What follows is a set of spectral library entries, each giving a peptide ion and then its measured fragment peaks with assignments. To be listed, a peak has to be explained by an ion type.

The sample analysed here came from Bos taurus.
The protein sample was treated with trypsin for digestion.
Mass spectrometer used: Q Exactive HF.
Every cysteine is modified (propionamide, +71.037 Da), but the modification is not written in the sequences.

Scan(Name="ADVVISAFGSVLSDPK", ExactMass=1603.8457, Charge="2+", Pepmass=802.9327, peak_list={
    1319.728: (60, "y13"),
    1220.644: (299, "y12"),
    1107.564: (488, "y11"),
    1020.534: (181, "y10"),
    949.495: (274, "y9"),
    860.443: (46, "b9"),
    745.402: (61, "y7"),
    559.304: (151, "y5"),
    498.291: (92, "b5"),
    446.224: (113, "y4"),
    385.209: (507, "b4"),
    359.190: (78, "y3"),
    357.213: (157, "a4"),
    314.171: (56, "internal-DVV"),
    286.140: (999, "b3"),
    258.145: (100, "a3"),
    244.166: (563, "y2"),
    226.155: (83, "y2-H2O"),
    213.160: (67, "internal-VI"),
    201.124: (81, "internal-IS"),
    199.145: (55, "internal-VV"),
    187.072: (68, "b2"),
    185.164: (71, "internal-VI-CO"),
    171.149: (46, "internal-VV-CO"),
    147.113: (56, "y1"),
    129.102: (106, "y1-H2O"),
    120.081: (98, "F immonium")
})
Confidence: 99%

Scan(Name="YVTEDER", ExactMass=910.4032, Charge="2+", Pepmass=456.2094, peak_list={
    748.349: (74, "y6"),
    730.338: (34, "y6-H2O"),
    649.278: (599, "y5"),
    548.229: (52, "y4"),
    530.219: (18, "y4-H2O"),
    419.187: (62, "y3"),
    402.160: (15, "y3-NH3"),
    365.671: (36, "y6-H2O++"),
    346.123: (22, "internal-TED"),
    325.142: (15, "y5++"),
    304.161: (377, "y2"),
    287.135: (13, "y2-NH3"),
    263.140: (150, "b2"),
    245.078: (15, "internal-ED"),
    235.144: (942, "a2"),
    231.097: (25, "internal-TE"),
    203.102: (23, "internal-TE-CO"),
    201.122: (20, "internal-VT"),
    175.119: (117, "y1"),
    173.128: (25, "internal-VT-CO"),
    158.093: (18, "y1-NH3"),
    136.076: (999, "Y immonium"),
    102.055: (28, "E immonium"),
    84.045: (42, "E-H2O immonium"),
    74.060: (133, "T immonium"),
    72.081: (356, "V immonium")
})
Confidence: 99%